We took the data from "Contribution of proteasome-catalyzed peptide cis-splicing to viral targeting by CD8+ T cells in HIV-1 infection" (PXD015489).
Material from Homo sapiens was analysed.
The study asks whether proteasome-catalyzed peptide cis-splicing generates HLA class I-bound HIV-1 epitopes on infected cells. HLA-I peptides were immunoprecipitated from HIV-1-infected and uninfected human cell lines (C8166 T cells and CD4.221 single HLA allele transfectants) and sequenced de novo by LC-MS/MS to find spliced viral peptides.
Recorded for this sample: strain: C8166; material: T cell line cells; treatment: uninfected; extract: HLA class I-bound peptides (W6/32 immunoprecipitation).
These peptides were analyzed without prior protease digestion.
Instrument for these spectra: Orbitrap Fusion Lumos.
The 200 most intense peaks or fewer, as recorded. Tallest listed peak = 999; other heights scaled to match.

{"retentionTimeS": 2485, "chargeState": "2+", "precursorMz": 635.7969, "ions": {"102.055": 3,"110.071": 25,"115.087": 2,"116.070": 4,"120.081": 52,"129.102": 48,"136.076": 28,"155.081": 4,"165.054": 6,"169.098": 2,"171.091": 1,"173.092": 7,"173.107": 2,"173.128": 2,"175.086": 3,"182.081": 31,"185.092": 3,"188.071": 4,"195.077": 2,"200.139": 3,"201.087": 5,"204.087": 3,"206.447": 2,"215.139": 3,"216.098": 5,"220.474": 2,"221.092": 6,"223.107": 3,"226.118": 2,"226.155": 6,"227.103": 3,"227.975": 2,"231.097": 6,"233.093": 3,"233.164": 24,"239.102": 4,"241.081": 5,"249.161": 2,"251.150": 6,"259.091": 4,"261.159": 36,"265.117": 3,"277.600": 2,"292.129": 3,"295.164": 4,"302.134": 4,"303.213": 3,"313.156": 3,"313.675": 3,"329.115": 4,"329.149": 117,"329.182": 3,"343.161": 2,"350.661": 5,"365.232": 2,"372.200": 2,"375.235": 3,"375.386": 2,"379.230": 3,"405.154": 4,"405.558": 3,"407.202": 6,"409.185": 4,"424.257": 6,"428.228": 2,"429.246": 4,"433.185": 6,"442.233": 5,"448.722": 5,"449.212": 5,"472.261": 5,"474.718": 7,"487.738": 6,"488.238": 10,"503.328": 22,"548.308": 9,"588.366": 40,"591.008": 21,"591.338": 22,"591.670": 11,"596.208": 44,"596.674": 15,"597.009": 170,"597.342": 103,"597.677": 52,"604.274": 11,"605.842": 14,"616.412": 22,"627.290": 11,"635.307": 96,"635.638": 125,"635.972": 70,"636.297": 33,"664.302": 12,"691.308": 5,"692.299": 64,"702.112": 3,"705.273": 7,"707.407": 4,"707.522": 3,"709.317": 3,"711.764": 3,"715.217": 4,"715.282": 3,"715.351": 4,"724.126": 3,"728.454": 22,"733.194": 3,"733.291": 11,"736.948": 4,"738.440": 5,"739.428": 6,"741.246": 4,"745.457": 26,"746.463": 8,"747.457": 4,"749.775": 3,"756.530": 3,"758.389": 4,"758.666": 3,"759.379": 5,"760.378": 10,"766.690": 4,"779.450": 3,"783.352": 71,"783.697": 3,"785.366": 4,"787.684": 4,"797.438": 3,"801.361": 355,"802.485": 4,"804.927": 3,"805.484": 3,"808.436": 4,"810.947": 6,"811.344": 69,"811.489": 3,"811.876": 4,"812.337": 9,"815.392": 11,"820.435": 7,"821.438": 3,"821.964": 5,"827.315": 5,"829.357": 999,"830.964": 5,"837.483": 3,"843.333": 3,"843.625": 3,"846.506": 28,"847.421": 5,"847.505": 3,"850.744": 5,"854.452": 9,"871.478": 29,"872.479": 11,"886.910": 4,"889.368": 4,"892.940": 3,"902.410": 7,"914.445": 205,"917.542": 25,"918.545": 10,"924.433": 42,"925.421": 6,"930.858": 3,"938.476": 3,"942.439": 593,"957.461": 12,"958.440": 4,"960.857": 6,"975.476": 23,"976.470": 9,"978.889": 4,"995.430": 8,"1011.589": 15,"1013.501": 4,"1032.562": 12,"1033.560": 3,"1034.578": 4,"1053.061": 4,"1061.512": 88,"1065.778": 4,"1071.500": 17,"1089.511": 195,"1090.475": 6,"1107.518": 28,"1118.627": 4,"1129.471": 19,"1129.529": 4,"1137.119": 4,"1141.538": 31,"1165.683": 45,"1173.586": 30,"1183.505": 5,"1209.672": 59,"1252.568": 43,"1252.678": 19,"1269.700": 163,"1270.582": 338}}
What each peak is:
ion	m/z
y1+ +Y	182.081
y2+ +F	329.149
y3+ +I	442.233
y8+	1141.538
b2+ +EE	259.091
b5+ +RNY	692.299
b6+ +H	829.357
b7+ +I	942.439
b8+ +F	1089.511
b2-H2O+	241.081
b6-H2O+	811.344
b6-NH3+	812.337
b7-H2O+	924.433
b7-NH3+	925.421
b8-H2O+	1071.500
a1+	102.055
a2+	231.097
a5+	664.302
a6+	801.361
a7+	914.445
a8+	1061.512
prec+	1270.582
int(IF-CO)	233.164
int(HI)	251.150
int(IF)	261.159
imm H	110.071
imm F	120.081
imm Y	136.076
Proposed peptides:
  EERNYHIFY (0.99)
Mods: none; Formula: C59H79N15O17; Matched intensity: 61%; Order taken from the database: R3-Y5